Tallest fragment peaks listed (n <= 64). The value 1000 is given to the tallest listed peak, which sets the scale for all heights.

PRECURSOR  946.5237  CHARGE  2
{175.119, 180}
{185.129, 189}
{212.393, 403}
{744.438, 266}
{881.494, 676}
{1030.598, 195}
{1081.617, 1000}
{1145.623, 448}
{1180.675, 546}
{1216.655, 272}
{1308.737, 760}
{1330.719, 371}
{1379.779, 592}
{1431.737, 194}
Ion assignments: y1 at 175.119, b2 at 185.129, y8 at 744.438, y9 at 881.494, y11 at 1081.617, y12 at 1180.675, y14 at 1308.737, y15 at 1379.779
Top candidate: ALAEQAGAVSIHALATAAAR, probability 90%
Monoisotopic mass: 1891.0276 Da | Precursor error: +2.8 ppm | Explained intensity: 69% | Backbone bonds with an ion: 8 of 19 | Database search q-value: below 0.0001 | Protein's organism: Brucella abortus | Order not shown by the fragments: A1-L2, A3-Q5, G7-A8, S10-I11, A13-A19

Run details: Sample organism: Brucella abortus. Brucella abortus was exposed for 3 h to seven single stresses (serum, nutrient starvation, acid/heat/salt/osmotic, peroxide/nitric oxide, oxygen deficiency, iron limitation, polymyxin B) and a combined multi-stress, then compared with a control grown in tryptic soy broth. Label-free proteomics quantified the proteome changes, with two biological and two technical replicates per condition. Sample conditions: strain: 104-M; material: cells. Protein cleavage by trypsin. Spectra were acquired on Q Exactive.